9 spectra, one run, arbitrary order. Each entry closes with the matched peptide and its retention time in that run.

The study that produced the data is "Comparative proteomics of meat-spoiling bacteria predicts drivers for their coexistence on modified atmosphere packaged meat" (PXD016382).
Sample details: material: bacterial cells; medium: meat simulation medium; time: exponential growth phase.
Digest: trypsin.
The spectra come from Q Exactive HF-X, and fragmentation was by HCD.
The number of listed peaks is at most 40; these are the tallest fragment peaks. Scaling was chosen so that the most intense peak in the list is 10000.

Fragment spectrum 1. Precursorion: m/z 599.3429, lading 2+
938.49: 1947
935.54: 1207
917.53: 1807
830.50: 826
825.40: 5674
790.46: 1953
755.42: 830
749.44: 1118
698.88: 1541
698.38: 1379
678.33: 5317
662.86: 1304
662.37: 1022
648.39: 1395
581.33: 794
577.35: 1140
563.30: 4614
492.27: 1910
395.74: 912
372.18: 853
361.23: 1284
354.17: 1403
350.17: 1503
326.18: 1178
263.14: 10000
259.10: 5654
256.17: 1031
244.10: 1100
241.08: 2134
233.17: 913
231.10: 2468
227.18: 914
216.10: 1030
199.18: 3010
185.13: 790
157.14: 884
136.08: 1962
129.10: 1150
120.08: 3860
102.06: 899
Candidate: AALALHATVSPF
Chance of being right: 0.99
Assignments: {"y2": 263.14, "y3": 350.17, "b3": 256.17, "b6": 577.35, "b7": 648.39, "b8": 749.44, "b10": 935.54, "b9-H2O": 830.50, "b10-H2O": 917.53, "immonium F": 120.08}
Elution time: 53.0 minutes

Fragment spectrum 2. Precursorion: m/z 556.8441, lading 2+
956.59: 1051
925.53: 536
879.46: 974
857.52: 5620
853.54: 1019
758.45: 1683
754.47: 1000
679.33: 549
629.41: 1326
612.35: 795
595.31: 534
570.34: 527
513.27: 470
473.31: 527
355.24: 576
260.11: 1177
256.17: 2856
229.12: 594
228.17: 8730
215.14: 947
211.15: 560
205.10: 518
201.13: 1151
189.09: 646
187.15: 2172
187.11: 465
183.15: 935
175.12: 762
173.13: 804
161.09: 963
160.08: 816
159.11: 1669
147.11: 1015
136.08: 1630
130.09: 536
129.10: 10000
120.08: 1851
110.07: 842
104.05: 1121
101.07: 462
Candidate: [+57.0215]-VVVEGVNIVK
Chance of being right: 0.85
Assignments: {"y1": 147.11, "y4": 473.31, "y6": 629.41, "y7": 758.45, "y8": 857.52, "y9": 956.59, "b2": 256.17, "b3": 355.24, "y1-NH3": 130.09, "a1": 129.10, "a2": 228.17, "internal VE-CO": 201.13, "internal VE": 229.12}
Elution time: 45.4 minutes

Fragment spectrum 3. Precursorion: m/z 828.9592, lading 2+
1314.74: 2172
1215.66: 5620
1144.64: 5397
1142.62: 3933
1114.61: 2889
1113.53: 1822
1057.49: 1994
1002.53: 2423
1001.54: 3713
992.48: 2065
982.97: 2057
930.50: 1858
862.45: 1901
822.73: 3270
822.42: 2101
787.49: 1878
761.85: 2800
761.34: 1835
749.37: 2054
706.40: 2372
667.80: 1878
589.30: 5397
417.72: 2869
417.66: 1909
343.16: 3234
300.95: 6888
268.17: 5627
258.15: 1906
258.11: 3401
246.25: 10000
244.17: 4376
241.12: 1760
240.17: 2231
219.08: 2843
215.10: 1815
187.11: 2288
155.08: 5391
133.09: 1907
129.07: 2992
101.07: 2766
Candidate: N[+0.9840]VQVTLAEVLGVEER
Chance of being right: 0.95
Assignments: {"y5": 589.30, "y8": 930.50, "y9": 1001.54, "y10": 1114.61, "y11": 1215.66, "y12": 1314.74, "b2": 215.10, "b3": 343.16, "a2": 187.11, "immonium Q": 101.07}
Elution time: 67.6 minutes

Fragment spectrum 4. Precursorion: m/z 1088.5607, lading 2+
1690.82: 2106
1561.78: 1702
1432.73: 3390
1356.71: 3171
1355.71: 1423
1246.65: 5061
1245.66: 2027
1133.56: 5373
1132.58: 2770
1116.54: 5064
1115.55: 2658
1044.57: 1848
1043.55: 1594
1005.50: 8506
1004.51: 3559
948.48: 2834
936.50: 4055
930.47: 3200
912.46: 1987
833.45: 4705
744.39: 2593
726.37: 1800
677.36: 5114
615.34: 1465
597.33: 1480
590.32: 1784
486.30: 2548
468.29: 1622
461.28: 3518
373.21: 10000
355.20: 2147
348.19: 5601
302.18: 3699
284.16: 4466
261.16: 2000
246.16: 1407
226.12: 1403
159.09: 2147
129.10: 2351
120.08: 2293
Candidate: STLAIEEWIQGN[+0.9840]GVSELSNK
Chance of being right: 0.99
Assignments: {"y2": 261.16, "y3": 348.19, "y4": 461.28, "y5": 590.32, "y6": 677.36, "y8": 833.45, "y9": 948.48, "y10": 1005.50, "y11": 1133.56, "y12": 1246.65, "y13": 1432.73, "y14": 1561.78, "y15": 1690.82, "b3": 302.18, "b4": 373.21, "b5": 486.30, "b6": 615.34, "b7": 744.39, "b8": 930.47, "b9": 1043.55, "y1-H2O": 129.10, "y11-H2O": 1115.55, "y11-NH3": 1116.54, "b3-H2O": 284.16, "b4-H2O": 355.20, "b5-H2O": 468.29, "b6-H2O": 597.33, "b7-H2O": 726.37, "b8-H2O": 912.46, "immonium W": 159.09}
Elution time: 59.5 minutes

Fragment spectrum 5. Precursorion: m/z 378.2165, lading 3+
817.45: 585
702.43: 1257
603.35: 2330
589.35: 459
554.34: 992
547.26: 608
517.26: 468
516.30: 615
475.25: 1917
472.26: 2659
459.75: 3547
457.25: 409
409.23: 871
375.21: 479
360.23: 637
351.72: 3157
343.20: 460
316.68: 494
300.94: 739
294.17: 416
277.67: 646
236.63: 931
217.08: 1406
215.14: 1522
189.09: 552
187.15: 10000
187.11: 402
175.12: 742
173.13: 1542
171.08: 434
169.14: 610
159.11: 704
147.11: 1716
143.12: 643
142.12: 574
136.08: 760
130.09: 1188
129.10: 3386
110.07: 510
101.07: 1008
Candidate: TITDVKDNVK
Chance of being right: 0.99
Assignments: {"y1": 147.11, "y3": 360.23, "y4": 475.25, "y5": 603.35, "y6": 702.43, "y6^2": 351.72, "y7": 817.45, "y7^2": 409.23, "y8^2": 459.75, "y9^2": 516.30, "b2": 215.14, "y1-H2O": 129.10, "y1-NH3": 130.09, "y3-NH3": 343.20, "y4-H2O": 457.25, "a2": 187.15, "internal TD-CO": 189.09, "internal TD": 217.08}
Elution time: 29.0 minutes

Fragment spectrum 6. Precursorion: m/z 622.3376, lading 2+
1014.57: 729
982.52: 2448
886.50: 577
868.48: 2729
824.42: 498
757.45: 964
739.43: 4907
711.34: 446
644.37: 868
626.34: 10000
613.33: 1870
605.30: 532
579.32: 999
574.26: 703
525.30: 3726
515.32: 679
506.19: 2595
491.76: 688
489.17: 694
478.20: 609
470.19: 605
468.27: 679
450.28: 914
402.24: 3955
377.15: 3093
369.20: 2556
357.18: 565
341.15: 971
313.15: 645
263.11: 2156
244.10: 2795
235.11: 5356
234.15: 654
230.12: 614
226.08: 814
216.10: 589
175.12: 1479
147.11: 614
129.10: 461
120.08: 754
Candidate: QTGAEIEIPASK
Chance of being right: 0.99
Assignments: {"y1": 147.11, "y2": 234.15, "y4": 402.24, "y5": 515.32, "y6": 644.37, "y7": 757.45, "y8": 886.50, "y10": 1014.57, "b2": 230.12, "y1-H2O": 129.10, "b4-NH3": 341.15, "b5-NH3": 470.19, "b7-H2O": 711.34, "b8-H2O": 824.42, "precursor-H2O^2": 613.33}
Elution time: 39.2 minutes

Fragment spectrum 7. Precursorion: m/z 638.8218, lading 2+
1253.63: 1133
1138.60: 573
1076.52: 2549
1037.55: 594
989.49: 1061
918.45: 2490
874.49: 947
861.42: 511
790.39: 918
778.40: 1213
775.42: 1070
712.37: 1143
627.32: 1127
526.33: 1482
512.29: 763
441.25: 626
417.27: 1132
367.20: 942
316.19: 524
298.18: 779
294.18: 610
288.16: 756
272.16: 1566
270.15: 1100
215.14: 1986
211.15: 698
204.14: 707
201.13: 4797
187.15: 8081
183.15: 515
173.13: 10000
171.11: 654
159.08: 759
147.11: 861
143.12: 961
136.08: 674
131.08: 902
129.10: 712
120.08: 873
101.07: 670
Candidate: SLSAGAYDAFFK
Chance of being right: 0.99
Assignments: {"y1": 147.11, "y2": 294.18, "y3": 441.25, "y4": 512.29, "y5": 627.32, "y6": 790.39, "y7": 861.42, "y8": 918.45, "y9": 989.49, "y10": 1076.52, "b2": 201.13, "b3": 288.16, "y1-H2O": 129.10, "b3-H2O": 270.15, "a2": 173.13, "internal SA-CO": 131.08, "internal SA": 159.08, "internal LSA": 272.16, "immonium F": 120.08, "immonium Y": 136.08}
Elution time: 53.4 minutes

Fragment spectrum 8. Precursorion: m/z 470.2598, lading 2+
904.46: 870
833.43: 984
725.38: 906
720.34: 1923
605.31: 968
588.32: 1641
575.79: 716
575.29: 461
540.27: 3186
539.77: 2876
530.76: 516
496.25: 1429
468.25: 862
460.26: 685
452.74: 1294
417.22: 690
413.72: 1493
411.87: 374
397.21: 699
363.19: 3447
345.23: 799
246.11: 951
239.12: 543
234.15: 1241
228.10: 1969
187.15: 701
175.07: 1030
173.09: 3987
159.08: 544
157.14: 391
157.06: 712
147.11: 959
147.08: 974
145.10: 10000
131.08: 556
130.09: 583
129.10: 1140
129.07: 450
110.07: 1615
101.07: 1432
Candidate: ITHQDIGR
Chance of being right: 0.99
Assignments: {"y3": 345.23, "y4": 460.26, "y5": 588.32, "y6": 725.38, "y6^2": 363.19, "y7^2": 413.72, "a2": 187.15, "immonium Q": 101.07, "immonium H": 110.07}
Elution time: 27.3 minutes

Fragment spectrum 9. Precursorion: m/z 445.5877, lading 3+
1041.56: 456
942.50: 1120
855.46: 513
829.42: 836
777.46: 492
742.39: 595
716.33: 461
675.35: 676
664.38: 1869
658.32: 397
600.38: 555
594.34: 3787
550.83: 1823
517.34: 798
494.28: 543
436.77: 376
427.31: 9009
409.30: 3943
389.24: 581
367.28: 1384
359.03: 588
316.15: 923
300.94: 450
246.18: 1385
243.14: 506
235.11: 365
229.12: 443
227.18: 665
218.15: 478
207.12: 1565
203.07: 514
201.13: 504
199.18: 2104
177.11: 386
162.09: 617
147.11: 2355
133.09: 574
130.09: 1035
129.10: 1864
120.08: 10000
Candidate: FSLDREDLIVK
Chance of being right: 0.99
Assignments: {"y1": 147.11, "y2": 246.18, "y7^2": 436.77, "y8^2": 494.28, "y9^2": 550.83, "y10^2": 594.34, "b2": 235.11, "y1-H2O": 129.10, "y1-NH3": 130.09, "a2": 207.12, "internal LI-CO": 199.18, "internal SL": 201.13, "internal LI": 227.18, "internal LD": 229.12, "internal SLD": 316.15, "immonium F": 120.08}
Elution time: 47.8 minutes